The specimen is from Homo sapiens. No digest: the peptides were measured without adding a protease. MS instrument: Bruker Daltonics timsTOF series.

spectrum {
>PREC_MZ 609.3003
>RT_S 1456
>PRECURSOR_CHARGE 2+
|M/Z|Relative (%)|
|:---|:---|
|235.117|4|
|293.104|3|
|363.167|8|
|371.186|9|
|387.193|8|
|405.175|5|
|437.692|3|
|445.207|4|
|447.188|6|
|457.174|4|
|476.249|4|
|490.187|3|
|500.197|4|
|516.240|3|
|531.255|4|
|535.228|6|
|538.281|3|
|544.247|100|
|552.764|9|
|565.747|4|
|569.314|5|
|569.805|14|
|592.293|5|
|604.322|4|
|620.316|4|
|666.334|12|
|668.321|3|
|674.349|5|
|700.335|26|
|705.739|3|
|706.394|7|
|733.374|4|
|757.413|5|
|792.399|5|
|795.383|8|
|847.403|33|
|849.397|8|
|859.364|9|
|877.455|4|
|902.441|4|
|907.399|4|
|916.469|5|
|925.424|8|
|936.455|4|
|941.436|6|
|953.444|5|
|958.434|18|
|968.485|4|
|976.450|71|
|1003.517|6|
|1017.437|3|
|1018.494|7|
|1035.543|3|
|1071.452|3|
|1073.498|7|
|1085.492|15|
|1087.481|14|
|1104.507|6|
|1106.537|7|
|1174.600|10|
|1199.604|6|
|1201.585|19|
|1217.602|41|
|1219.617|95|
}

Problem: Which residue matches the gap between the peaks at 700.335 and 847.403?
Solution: gap=147.068; residue=phenylalanine (F); residue mass=147.068

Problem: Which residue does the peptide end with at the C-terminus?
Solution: Y, that is, tyrosine.

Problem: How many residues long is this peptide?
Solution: Its length is 10 residues.

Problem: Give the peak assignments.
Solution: 544.247 = y4, 976.450 = y8, 847.403 = y7, 700.335 = y6, 958.434 = y8-18, 1087.481 = y9-17, 371.186 = b3, 552.764 = y9(2+), 1018.494 = b9-18, 447.188 = y3, 1104.507 = y9, 674.349 = b6, 405.175 = internal-QEF, 235.117 = internal-PH, 293.104 = y2-17

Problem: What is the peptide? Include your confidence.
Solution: LQEFGVPHQY
Reliability: very high, 99%
Lower-ranked matches: none

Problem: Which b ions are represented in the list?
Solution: b3 and b6.

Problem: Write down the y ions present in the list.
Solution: y3, y4, y6, y7, y8 and y9.

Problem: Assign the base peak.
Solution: The peak at m/z 544.247 is y4: the last 4 residues (PHQY), charge 1+.